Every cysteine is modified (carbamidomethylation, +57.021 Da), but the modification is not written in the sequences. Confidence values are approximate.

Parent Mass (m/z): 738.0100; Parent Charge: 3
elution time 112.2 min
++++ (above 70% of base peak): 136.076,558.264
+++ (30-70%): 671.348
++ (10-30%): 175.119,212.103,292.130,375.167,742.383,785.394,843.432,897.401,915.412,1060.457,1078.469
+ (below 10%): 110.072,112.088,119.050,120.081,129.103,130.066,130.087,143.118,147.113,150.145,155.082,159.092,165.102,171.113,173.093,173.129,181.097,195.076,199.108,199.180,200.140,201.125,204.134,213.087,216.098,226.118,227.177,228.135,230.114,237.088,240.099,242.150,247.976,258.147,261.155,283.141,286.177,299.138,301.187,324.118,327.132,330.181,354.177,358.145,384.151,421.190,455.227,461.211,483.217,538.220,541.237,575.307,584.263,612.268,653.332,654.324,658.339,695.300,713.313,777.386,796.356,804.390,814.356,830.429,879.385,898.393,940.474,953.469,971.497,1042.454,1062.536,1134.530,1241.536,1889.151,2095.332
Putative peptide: TPQQEETTYYQTALPGNDR [98%]
Calculated monoisotopic mass: 2211.0080 Da
Explained intensity: 75%
Bonds covered: 14 of 18
Protein match: Ubiquitin carboxyl-terminal hydrolase 25 (USP25, Q9UHP3)
Observed mass: 2211.008 Da
Order taken from the database: T1-P2, G16-D18
Matched peaks:
112.088 → R-NH3 immonium
136.076 → Y immonium
155.082 → internal-PG
171.113 → a2
173.093 → internal-TA
175.119 → y1
181.097 → b2-H2O
199.108 → b2
212.103 → internal-QT-H2O
226.118 → internal-PQ
230.114 → internal-QT
286.177 → internal-TAL
292.130 → internal-YQ
299.138 → internal-YY-CO
327.132 → internal-YY
354.177 → internal-PQQ
384.151 → internal-PGND
455.227 → b4
461.211 → y4
483.217 → internal-PQQE
541.237 → y5-NH3
558.264 → y5
584.263 → b5
653.332 → y6-H2O
654.324 → y6-NH3
671.348 → y6
695.300 → b6-H2O
713.313 → b6
742.383 → y7
796.356 → b7-H2O
814.356 → b7
843.432 → y8
897.401 → b8-H2O
898.393 → b8-NH3
915.412 → b8
953.469 → y9-H2O
971.497 → y9
1060.457 → b9-H2O
1078.469 → b9
1241.536 → b10

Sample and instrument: The biological source of the sample is Homo sapiens. Enzymatic digestion was performed using trypsin. Fragmentation was done with HCD.